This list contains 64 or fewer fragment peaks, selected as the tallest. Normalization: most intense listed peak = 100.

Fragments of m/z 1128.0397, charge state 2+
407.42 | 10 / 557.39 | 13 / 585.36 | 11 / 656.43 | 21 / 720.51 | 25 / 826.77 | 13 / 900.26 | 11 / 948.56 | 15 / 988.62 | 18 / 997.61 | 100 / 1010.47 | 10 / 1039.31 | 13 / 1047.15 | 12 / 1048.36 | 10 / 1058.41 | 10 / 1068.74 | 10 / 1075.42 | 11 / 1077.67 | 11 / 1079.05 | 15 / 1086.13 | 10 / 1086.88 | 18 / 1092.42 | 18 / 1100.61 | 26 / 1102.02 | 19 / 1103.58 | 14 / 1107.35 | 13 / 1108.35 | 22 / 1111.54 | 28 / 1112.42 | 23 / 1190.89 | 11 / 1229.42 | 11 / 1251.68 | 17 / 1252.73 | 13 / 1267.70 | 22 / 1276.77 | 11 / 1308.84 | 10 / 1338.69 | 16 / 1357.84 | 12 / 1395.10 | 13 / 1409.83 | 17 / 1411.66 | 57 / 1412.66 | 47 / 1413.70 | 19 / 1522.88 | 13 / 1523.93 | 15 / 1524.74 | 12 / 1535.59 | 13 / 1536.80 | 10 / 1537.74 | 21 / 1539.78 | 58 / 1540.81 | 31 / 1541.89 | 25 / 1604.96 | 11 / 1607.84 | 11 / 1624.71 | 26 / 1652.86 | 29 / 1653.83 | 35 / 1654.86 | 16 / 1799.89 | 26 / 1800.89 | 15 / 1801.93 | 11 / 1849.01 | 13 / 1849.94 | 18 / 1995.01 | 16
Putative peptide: LGDGLFLQC(+57.02)C(+71.04)EEVAELYPK, 75%
Matched peaks:
mz,ion
407.42,y3+ +YPK
720.51,y6+ +AEL
948.56,y8+ +EV
1077.67,y9+ +E
1251.68,y10+ +C(+71.04)
1411.66,y11+ +C(+57.02)
1539.78,y12+ +Q
1652.86,y13+ +L
1799.89,y14+ +F
1849.01,b16+
585.36,b6-H2O+
1995.01,b17-NH3+
1252.73,y10+ isotope
1412.66,y11+ isotope
1540.81,y12+ isotope
1653.83,y13+ isotope
1800.89,y14+ isotope
1849.94,b16+ isotope

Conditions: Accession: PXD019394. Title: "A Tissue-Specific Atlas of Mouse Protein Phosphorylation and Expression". The origin of the sample is Mus musculus. Experimental condition: run type: fraction series; material: brain; extract: whole proteome, in-gel tryptic digest; fraction: 9. Proteins were digested with trypsin. Fragmentation by CID; spectra measured on LTQ Orbitrap. MS2 resolution: low (0.5 m/z tolerance).